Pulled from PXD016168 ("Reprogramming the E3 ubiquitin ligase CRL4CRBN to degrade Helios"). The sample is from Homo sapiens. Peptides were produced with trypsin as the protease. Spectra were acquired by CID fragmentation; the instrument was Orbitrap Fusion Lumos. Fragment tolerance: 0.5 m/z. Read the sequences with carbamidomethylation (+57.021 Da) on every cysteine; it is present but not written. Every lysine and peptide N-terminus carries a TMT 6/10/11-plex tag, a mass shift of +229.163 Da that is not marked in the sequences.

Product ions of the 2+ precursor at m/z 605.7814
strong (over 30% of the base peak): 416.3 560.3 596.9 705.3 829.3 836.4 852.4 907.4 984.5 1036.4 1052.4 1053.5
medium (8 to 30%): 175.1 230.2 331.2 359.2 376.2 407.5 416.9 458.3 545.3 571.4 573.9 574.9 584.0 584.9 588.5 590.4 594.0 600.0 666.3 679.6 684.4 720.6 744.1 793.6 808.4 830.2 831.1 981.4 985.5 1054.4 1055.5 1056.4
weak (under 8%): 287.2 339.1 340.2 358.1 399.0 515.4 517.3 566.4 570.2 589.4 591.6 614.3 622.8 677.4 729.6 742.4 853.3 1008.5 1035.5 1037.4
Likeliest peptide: EWCMAER [98%]
Modified residues: only the fixed ones | Elemental formula: C48[13C]4H80N13[15N]O15S2 | Monoisotopic mass: 1209.5474 Da | Precursor error: +0.7 ppm | Backbone bonds with an ion: 6 of 6 | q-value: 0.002 | Order not fixed by the main ion series: none
Fragment ions:
- 175.1: y1
- 287.2: y2-NH3
- 331.2: a1
- 358.1: y3-NH3
- 359.2: b1
- 517.3: a2
- 545.3: b2
- 596.9: precursor-H2O^2+
- 666.3: y5
- 677.4: a3
- 705.3: b3
- 808.4: a4
- 836.4: b4
- 852.4: y6
- 853.3: y6 M+1
- 907.4: b5
- 1008.5: a6
- 1036.4: b6
- 1037.4: b6 M+1